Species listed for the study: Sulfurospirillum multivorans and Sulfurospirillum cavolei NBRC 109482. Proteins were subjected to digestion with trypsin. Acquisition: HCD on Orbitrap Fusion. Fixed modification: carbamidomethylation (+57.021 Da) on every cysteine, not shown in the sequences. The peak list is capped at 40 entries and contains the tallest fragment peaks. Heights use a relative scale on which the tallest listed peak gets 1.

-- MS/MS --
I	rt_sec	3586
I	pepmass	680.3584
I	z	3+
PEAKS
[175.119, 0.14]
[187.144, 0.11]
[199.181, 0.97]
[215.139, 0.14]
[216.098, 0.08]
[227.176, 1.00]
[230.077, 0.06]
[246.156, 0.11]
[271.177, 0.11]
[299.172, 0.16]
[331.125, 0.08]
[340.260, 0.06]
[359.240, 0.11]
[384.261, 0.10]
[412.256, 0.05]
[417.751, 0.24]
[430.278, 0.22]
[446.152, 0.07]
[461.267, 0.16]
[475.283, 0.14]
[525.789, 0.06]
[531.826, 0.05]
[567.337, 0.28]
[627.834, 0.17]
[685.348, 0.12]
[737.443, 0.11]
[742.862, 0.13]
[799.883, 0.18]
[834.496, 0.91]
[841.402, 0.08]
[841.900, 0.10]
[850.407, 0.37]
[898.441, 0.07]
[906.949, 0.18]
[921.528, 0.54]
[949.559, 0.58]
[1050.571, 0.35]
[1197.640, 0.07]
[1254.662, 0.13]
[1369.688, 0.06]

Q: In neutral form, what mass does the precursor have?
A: Result 2038.053 Da; calc: (m/z − 1.00728) × 3.

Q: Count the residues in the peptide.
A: 19 residues long.

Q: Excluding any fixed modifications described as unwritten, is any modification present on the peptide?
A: No, there is none to report.

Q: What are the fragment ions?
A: {"b2": 227.176, "a2": 199.181, "y8": 834.496, "y9": 921.528, "y16++": 850.407, "y10": 1050.571, "y5": 567.337, "y8++": 417.751, "y4": 430.278, "y15++": 799.883, "y17++": 906.949, "y12++": 627.834, "y9++": 461.267, "int(IT)": 215.139, "y1": 175.119, "y12": 1254.662, "y14++": 742.862, "y13++": 685.348, "int(IT-CO)": 187.144, "y7": 737.443, "y3": 359.240, "y2": 246.156, "y16-NH3++": 841.900, "y16-H2O++": 841.402, "int(TN)": 216.098, "int(TND)": 331.125, "int(TNDD)": 446.152, "y11": 1197.640, "y17-NH3++": 898.441, "b3": 340.260, "y10++": 525.789, "y13": 1369.688, "int(ND)": 230.077}

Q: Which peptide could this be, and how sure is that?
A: ILITNDDGFESPGLHALAR 99%

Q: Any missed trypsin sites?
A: No missed sites.

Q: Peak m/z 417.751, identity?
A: The peak at m/z 417.751 comes from y8++, that is, the last 8 residues (PGLHALAR), charge 2+.

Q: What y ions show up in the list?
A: y1, y2, y3, y4, y5, y7, y8, y9, y10, y11, y12, y13, y14, y15, y16 and y17.